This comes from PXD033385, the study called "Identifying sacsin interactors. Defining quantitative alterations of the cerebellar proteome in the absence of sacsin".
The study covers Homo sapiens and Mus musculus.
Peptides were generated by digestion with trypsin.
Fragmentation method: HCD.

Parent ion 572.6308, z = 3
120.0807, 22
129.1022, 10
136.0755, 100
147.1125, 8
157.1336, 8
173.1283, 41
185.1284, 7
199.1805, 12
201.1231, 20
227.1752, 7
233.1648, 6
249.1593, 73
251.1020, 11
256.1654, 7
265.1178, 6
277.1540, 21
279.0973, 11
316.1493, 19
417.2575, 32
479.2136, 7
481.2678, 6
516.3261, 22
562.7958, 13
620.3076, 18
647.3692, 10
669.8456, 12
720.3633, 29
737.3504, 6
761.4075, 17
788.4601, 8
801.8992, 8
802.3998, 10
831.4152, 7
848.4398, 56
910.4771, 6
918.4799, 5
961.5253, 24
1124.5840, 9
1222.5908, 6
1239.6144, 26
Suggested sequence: LYTVDYLSNMVGGRK
Match confidence: 99%
Mods: none | Elemental formula: C76H122N20O23S | Explained intensity: 88% | Bond coverage: 12 of 14 | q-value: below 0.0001
Peaks accounted for:
y1	147.1125
y4	417.2575
y5	516.3261
y6	647.3692
y7	761.4075
y8	848.4398
y9	961.5253
y9++	481.2678
y10	1124.5840
y10++	562.7958
y11	1239.6144
y11++	620.3076
y12++	669.8456
y13++	720.3633
y14++	801.8992
b2	277.1540
y1-H2O	129.1022
y8-NH3	831.4152
y11-NH3	1222.5908
b6-H2O	737.3504
a2	249.1593
TV-CO internal	173.1283
TV internal	201.1231
DY-CO internal	251.1020
YT internal	265.1178
DY internal	279.0973
TVD internal	316.1493
YTVD internal	479.2136
immonium Y	136.0755
y14++ isotope	802.3998